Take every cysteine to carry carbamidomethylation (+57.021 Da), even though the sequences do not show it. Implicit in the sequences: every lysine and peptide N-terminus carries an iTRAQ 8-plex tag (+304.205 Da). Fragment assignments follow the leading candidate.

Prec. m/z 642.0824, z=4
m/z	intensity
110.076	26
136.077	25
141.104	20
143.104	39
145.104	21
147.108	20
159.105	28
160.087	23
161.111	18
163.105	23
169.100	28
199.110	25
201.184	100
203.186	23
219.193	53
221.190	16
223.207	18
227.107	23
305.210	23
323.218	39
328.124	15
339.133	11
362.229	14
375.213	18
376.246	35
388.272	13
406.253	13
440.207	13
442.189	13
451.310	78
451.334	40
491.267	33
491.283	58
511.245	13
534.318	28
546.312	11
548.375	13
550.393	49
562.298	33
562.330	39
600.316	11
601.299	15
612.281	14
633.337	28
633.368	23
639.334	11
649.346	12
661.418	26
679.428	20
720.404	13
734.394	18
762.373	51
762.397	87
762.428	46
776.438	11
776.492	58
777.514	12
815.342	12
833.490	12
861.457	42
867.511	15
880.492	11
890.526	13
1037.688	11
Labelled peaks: y1 (451.310), y2 (550.393), y3 (679.428), y4 (776.492), y5 (890.526), b1 (376.246), b2 (491.283), b5 (762.397), b6 (861.457), y3-H2O (661.418), a3 (534.318)
Peptide: ADAAEVPAASDSTNANPEVK - highly likely, 90%
Modifications: only the fixed ones; Chemical formula: C94[13C]14H177N29[15N]2O40; Monoisotopic mass: 2564.3179 Da; Precursor mass error: -6.8 ppm; Matched intensity: 29%; Backbone bonds with an ion: 9 of 19; Observed mass: 2564.300 Da; Order not shown by the fragments: A3-E5, P7-A15

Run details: This one is from Arachis hypogaea. Experimental condition: run type: fraction series; material: shell; extract: high-pH reversed-phase peptide fraction; itraq channels: mixed treatment conditions. Protease: trypsin. The instrument in this experiment was TripleTOF 5600.